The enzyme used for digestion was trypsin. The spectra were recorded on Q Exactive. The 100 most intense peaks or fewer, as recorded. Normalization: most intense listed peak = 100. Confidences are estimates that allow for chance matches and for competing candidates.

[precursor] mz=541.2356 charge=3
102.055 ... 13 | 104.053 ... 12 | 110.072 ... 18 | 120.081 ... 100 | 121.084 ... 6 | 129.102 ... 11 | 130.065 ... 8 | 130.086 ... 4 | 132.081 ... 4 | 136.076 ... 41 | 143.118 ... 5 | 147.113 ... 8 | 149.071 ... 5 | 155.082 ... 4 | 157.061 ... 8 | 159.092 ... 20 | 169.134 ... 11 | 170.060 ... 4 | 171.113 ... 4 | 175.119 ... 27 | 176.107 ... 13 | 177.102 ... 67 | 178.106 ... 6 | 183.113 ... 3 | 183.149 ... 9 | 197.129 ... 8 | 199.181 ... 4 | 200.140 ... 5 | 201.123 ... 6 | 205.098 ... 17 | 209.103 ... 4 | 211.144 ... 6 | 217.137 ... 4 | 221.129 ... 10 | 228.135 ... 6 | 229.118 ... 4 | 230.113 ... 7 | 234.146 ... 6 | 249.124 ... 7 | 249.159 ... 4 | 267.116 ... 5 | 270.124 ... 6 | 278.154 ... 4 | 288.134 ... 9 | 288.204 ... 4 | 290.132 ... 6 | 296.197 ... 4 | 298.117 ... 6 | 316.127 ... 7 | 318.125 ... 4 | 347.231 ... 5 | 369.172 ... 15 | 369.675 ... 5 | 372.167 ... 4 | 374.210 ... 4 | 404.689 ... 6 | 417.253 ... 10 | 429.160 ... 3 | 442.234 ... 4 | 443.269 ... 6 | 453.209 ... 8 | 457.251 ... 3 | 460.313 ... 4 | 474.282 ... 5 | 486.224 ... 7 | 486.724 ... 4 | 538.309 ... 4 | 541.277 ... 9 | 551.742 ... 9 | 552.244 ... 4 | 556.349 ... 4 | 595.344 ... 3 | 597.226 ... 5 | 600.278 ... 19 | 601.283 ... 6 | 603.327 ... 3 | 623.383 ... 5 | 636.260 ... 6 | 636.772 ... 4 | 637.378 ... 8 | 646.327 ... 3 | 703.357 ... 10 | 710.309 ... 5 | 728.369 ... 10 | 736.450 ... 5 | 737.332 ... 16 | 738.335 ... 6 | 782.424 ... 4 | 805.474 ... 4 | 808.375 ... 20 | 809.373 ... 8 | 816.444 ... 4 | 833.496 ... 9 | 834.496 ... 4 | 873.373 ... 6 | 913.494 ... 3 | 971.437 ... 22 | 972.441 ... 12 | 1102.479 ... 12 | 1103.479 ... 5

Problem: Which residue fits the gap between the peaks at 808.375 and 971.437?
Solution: The difference is 163.062, which corresponds to tyrosine (Y), residue mass 163.063.

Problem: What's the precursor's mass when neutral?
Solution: 1620.685 Da, obtained as 3 × (m/z − 1.00728).

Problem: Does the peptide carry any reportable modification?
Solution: No reportable modification.

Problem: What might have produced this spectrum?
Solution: GFEWMYAHFYDR
ID confidence: 99%

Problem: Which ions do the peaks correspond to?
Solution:
- 102.06: imm E
- 104.05: imm M
- 110.07: imm H
- 120.08: imm F
- 121.08: imm F isotope
- 136.08: imm Y
- 159.09: imm W
- 175.12: y1
- 177.10: a2
- 178.11: a2 isotope
- 205.10: b2
- 209.10: int AH
- 290.13: int WM-CO
- 316.13: b3-H2O
- 318.13: int WM
- 369.17: y5++
- 369.68: y5++ isotope
- 372.17: int YAH
- 404.69: y6++
- 453.21: y3
- 486.22: y7++
- 486.72: y7++ isotope
- 551.74: y8++
- 552.24: y8++ isotope
- 600.28: y4
- 601.28: y4 isotope
- 737.33: y5
- 738.34: y5 isotope
- 808.38: y6
- 809.37: y6 isotope
- 971.44: y7
- 972.44: y7 isotope
- 1102.48: y8
- 1103.48: y8 isotope

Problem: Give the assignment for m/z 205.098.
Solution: The peak at m/z 205.098 is the ion b2, which here means the first 2 residues (GF), charge 1+.